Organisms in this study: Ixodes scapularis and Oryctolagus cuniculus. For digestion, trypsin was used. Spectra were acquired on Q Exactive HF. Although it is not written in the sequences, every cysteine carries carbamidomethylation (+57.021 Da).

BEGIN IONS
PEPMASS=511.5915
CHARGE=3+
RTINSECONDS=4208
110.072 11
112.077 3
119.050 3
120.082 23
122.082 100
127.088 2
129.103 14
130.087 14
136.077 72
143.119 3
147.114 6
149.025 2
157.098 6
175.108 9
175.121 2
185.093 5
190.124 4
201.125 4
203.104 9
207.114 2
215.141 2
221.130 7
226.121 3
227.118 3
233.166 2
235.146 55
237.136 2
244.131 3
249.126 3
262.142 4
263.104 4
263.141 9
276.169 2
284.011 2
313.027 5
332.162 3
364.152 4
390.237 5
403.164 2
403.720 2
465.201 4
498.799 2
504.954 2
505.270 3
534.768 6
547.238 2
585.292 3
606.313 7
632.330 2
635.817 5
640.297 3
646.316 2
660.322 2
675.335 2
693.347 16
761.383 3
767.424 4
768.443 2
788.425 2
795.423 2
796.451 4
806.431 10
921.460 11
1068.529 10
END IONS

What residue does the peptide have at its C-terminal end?
Residue: lysine (K).

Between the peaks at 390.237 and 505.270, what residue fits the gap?
Gap of 115.033 observed, consistent with residue mass 115.027 for aspartate (D).

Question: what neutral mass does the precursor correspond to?
The value is 1531.753 Da, the product of (m/z − 1.00728) and 3.

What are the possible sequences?
YVTTFDLSTDKDK - very high

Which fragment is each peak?
m/z 136.077: Imm-Y
m/z 235.146: a2
m/z 120.082: Imm-F
m/z 693.347: y6
m/z 129.103: y1-H2O
m/z 130.087: y1-NH3
m/z 921.460: y8
m/z 1068.529: y9
m/z 806.431: y7
m/z 263.141: b2
m/z 175.108: internal-TT-CO
m/z 203.104: internal-TT
m/z 606.313: y5
m/z 221.130: internal-TF-CO
m/z 147.114: y1
m/z 534.768: y9++
m/z 390.237: y3
m/z 635.817: y11++
m/z 185.093: internal-TT-H2O
m/z 262.142: y2
m/z 201.125: internal-VT
m/z 364.152: internal-TFD
m/z 263.104: internal-FD
m/z 465.201: internal-TTFD
m/z 585.292: y10++
m/z 505.270: y4
m/z 249.126: internal-TF
m/z 244.131: y2-H2O
m/z 403.720: y7++
m/z 675.335: y6-H2O
m/z 788.425: y7-H2O

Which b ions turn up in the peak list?
b2.

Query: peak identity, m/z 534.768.
The ion at m/z 534.768 is y9++, corresponding to the last 9 residues (FDLSTDKDK), charge 2+.